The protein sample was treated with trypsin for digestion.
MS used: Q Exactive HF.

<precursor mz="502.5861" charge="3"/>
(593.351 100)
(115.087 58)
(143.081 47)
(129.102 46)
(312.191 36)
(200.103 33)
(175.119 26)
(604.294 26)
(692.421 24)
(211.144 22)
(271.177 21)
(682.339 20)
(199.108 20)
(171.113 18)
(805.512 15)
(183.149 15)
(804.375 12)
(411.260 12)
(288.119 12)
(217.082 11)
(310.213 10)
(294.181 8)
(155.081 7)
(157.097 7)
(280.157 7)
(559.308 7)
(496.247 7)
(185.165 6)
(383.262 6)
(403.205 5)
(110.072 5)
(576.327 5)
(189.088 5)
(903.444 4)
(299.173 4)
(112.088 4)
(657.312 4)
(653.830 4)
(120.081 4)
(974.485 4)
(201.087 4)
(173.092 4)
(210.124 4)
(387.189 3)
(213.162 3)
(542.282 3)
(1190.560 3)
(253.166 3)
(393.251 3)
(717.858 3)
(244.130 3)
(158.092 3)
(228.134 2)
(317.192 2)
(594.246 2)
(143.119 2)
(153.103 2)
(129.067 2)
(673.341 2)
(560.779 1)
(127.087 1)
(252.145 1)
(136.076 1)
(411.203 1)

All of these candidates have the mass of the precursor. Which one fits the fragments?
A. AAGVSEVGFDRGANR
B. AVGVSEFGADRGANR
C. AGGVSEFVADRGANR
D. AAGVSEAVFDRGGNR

D fits best. How many b and y ions does each candidate match? 9 for A, 4 for B, 3 for C and 13 for D.

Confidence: very strong
Fragment annotation: 112.088 imm R-17; 115.087 a2; 120.081 imm F; 143.081 b2; 158.092 y1-17; 175.119 y1; 200.103 b3; 228.134 int. AGV; 244.130 int. GVS; 271.177 a4; 280.157 y5^2; 288.119 int. SEA; 299.173 b4; 387.189 int. VSEA; 403.205 y4; 411.203 y7^2; 542.282 y5-17; 559.308 y5; 560.779 y10^2; 604.294 y11^2; 653.830 y12^2; 657.312 y6-17; 682.339 y13^2; 717.858 y14^2; 804.375 y7-17; 903.444 y8-17; 974.485 y9-17; 1190.560 y11-17
Further peaks fit a co-eluting peptide: TPIVPAIHR [z=2] - 199.108 b2; 312.191 b3; 411.260 b4; 593.351 y5; 692.421 y6